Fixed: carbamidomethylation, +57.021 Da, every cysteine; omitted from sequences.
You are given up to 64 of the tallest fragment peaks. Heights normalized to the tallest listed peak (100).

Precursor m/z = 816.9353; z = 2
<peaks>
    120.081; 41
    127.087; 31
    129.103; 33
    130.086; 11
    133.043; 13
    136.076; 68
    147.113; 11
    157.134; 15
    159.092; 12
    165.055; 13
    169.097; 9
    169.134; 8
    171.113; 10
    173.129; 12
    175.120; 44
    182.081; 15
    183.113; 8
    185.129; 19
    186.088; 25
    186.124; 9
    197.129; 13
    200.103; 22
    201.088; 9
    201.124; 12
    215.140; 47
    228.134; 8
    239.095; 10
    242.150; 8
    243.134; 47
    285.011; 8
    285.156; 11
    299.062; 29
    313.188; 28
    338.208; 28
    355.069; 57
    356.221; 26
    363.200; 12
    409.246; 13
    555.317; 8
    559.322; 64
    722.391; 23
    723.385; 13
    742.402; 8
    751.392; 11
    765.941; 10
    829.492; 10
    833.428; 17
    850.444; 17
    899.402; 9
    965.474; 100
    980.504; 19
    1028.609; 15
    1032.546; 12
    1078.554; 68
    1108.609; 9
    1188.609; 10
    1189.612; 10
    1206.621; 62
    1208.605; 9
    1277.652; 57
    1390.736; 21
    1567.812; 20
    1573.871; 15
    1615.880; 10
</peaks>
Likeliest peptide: EILAQLS(fo)QYPVSTR
Match probability: 0.90
Modified residues: formylation on S7; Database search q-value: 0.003; Precursor neutral mass: 1631.856 Da
Fragment matches: 175.12 is y1; 363.20 is y3; 559.32 is y5; 722.39 is y6; 850.44 is y7; 965.47 is y8; 1078.55 is y9; 1206.62 is y10; 1277.65 is y11; 1390.74 is y12; 243.13 is b2; 356.22 is b3; 555.32 is b5; 833.43 is y7-NH3; 1188.61 is y10-H2O; 338.21 is b3-H2O; 409.25 is b4-H2O; 215.14 is a2; 157.13 is internal LA-CO; 169.13 is internal PV-CO; 185.13 is internal LA; 197.13 is internal PV; 200.10 is internal AQ; 242.15 is internal QL; 313.19 is internal LAQ; 136.08 is Y immonium; 1189.61 is y10-H2O iso1

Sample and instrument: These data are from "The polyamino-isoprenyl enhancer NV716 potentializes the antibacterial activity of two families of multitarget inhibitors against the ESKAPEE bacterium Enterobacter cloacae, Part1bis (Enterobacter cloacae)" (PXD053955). The sample was obtained from Enterobacter cloacae. The sample: strain: ATCC 23355; material: cell lysate; extract: streptavidin enrichment of click-labelled proteins. The proteins underwent trypsin digestion. Spectra from Q Exactive Plus. The peak lists were processed by MaxQuant, which moves fragments of known charge to their 1+ m/z.